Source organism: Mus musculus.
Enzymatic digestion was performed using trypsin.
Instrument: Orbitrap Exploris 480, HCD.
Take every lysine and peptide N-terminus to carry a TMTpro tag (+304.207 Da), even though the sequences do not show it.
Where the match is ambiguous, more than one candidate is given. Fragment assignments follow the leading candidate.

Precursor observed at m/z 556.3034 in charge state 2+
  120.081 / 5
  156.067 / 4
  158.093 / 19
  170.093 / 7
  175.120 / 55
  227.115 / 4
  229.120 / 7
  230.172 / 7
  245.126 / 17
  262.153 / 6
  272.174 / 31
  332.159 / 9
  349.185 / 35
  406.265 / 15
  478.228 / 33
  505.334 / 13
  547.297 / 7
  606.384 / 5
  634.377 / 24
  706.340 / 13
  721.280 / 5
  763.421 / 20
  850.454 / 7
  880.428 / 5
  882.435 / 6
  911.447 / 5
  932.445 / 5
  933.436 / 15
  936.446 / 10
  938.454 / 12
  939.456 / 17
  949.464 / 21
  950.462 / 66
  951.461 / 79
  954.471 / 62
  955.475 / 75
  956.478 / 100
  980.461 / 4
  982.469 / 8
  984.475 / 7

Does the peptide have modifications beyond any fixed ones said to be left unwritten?
No, nothing to report.

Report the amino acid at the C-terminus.
The residue is arginine (R).

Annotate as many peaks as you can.
y1	175.12
y2	262.15
y3	349.19
y4	478.23
y6	706.34
b1	406.27
b2	505.33
b3	634.38
b4	763.42
b5	850.45
y1-NH3	158.09
y2-NH3	245.13
y3-NH3	332.16
a3	606.38
parent-H2O++	547.30

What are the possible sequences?
TVEESSR - 0.99